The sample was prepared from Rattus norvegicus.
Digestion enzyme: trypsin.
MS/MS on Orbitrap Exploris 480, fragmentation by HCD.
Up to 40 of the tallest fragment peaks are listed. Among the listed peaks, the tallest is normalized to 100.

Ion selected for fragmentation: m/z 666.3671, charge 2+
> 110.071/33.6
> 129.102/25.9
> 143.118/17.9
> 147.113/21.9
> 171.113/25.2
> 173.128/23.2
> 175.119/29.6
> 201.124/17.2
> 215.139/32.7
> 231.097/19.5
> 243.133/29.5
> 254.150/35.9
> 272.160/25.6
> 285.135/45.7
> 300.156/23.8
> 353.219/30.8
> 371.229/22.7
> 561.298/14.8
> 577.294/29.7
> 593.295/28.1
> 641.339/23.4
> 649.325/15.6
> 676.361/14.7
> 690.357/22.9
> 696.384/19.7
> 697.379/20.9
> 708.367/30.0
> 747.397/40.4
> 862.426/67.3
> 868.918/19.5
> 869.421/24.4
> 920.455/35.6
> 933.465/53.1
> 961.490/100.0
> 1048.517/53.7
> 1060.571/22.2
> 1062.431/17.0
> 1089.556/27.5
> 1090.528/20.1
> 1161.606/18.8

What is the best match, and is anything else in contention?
{"VATVVDSVQASQK": "99%"}

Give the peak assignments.
147.113 y1+, 561.298 y5+, 747.397 y7+, 862.426 y8+, 961.490 y9+, 1060.571 y10+, 1161.606 y11+, 171.113 b2+, 272.160 b3+, 371.229 b4+, 129.102 y1-H2O+, 254.150 b3-H2O+, 353.219 b4-H2O+, 143.118 a2+

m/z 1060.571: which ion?
At m/z 1060.571 the ion is y10+, which denotes the last 10 residues (VVDSVQASQK), charge 1+.

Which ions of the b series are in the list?
b2, b3 and b4.